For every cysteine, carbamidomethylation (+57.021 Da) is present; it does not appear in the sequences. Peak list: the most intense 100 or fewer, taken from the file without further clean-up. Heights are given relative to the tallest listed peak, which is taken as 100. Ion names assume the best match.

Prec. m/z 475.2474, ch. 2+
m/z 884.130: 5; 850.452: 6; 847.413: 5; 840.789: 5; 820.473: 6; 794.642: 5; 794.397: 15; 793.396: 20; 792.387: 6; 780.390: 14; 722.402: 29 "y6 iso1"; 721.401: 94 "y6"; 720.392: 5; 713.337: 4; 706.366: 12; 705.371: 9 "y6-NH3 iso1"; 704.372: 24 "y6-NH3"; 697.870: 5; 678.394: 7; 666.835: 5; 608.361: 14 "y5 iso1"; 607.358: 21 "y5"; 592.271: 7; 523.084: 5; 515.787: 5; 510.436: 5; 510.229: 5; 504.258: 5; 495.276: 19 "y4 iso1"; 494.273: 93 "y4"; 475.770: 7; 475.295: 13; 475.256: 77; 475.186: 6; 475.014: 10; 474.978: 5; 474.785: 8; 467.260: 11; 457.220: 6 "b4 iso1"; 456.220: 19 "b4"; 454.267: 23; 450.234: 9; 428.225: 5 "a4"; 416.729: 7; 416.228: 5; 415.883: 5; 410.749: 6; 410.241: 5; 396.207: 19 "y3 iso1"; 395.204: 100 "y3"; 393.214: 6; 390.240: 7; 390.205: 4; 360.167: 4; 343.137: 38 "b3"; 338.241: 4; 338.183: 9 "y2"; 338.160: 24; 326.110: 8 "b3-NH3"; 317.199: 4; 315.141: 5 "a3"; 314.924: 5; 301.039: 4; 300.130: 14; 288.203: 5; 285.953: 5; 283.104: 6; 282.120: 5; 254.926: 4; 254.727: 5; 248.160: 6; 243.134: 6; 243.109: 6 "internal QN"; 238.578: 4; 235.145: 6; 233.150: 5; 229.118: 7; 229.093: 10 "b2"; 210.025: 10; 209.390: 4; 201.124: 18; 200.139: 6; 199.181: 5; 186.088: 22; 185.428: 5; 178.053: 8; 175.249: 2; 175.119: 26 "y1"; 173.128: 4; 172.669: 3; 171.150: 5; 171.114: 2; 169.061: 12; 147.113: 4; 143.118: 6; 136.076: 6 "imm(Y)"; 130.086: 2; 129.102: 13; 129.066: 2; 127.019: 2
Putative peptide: (+43.01)-GQNLVGYR
Confidence in the match: probable, 90%
Mods: carbamylation on the N-terminus | Elemental formula: C40H64N14O13 | Calculated monoisotopic mass: 948.4777 Da | Error: +2.6 ppm | Share of listed intensity explained: 47% | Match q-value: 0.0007 | From protein: Oxaloacetate decarboxylase, alpha subunit (oadA, A0A916P3C2) | Organism: Dehalococcoides mccartyi | Precursor neutral mass: 948.480 Da

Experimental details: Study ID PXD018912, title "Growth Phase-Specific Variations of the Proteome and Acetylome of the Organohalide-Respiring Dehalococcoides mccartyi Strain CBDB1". This one is from Dehalococcoides mccartyi CBDB1. The sample: strain: CBDB1; material: cells; medium: carbonate-buffered synthetic medium with acetate, hydrogen and 1,2,3-trichlorobenzene. The proteins had been digested by trypsin.